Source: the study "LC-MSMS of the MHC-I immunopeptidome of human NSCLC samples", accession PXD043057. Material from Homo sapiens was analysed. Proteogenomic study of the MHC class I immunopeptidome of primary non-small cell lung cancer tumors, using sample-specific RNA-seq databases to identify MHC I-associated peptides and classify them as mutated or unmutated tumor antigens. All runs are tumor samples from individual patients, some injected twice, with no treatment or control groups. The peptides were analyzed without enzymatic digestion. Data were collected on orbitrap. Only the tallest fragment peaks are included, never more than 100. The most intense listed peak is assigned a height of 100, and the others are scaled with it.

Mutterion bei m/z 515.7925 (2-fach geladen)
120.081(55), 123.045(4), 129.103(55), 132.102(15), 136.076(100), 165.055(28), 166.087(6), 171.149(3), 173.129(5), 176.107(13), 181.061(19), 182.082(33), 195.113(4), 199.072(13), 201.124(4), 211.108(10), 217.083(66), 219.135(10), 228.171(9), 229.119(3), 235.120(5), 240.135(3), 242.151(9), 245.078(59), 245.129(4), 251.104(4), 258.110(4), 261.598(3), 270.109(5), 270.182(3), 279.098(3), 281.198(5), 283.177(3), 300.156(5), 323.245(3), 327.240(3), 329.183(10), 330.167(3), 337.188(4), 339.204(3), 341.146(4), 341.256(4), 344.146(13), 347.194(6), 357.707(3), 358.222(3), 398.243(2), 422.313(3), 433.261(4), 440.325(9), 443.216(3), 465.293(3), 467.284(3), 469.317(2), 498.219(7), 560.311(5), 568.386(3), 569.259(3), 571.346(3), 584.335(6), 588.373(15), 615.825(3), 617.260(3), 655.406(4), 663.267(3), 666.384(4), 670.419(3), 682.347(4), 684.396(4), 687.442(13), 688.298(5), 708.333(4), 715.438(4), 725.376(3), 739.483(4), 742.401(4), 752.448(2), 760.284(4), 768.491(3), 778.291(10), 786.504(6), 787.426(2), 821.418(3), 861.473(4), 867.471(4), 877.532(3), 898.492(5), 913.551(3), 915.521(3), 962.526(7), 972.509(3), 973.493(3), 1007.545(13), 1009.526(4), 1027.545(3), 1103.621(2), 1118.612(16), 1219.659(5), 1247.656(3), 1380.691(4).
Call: DEVVKIQSL
Certainty: 99%
Modifications: none; Chemical formula: C45H79N11O16; Theoretical neutral mass: 1029.5706 Da; Precursor error: -0.2 ppm; Intensity explained: 29%; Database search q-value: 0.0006
Peak annotations: 132.102 -> y1; 201.124 -> y2-H2O; 217.083 -> a2; 219.135 -> y2; 245.078 -> b2; 327.240 -> int VVK; 329.183 -> y3-H2O; 330.167 -> y3-NH3; 341.256 -> int VKI; 344.146 -> b3; 347.194 -> y3; 440.325 -> int VVKI; 443.216 -> b4; 469.317 -> int VKIQ; 571.346 -> y5-NH3; 588.373 -> y5; 666.384 -> b6-H2O; 670.419 -> y6-NH3; 684.396 -> b6; 687.442 -> y6; 786.504 -> y7